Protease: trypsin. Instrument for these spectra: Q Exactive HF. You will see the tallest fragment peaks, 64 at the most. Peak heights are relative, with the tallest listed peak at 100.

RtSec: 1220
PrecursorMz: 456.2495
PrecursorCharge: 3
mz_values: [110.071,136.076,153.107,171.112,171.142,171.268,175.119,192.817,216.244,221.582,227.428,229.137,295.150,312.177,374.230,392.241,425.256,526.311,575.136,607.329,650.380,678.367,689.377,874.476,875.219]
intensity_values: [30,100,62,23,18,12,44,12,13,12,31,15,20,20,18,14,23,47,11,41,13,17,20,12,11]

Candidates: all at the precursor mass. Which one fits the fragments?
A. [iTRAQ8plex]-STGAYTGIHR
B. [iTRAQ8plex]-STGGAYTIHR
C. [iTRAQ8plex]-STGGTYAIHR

Final answer: B, [iTRAQ8plex]-STGGAYTIHR.

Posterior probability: 99%
What each peak is: 175.119 y(1) | 312.177 y(2) | 425.256 y(3) | 526.311 y(4) | 689.377 y(5) | 392.241 b(1) | 607.329 b(4) | 678.367 b(5) | 295.150 y(2)-NH3 | 110.071 immonium H | 136.076 immonium Y